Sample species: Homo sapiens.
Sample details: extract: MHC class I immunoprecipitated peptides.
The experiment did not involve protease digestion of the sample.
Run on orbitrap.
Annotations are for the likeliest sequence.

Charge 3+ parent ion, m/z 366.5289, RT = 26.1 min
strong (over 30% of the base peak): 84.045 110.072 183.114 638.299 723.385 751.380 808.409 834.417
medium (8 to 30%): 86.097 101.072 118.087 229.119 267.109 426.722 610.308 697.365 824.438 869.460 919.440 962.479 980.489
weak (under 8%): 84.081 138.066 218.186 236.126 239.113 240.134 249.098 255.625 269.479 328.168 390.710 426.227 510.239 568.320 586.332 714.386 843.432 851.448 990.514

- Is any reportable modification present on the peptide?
  No, none.

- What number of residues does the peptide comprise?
  Residue count: 9.

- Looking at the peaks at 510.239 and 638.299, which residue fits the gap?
  Peak-to-peak difference 128.060; matches glutamine (Q), residue mass 128.059.

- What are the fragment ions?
  723.385 -> a6 | 834.417 -> b7-H2O | 638.299 -> b5 | 751.380 -> b6 | 110.072 -> immonium H | 84.045 -> immonium E-H2O | 118.087 -> y1 | 229.119 -> y2-NH3 | 101.072 -> immonium Q | 426.722 -> b7^2+ | 86.097 -> immonium L/I | 267.109 -> b2 | 610.308 -> a5 | 980.489 -> b8 | 962.479 -> b8-H2O | 255.625 -> b4^2+ | 239.113 -> a2 | 249.098 -> b2-H2O | 510.239 -> b4

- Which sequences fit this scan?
  HESRQITQV (0.99)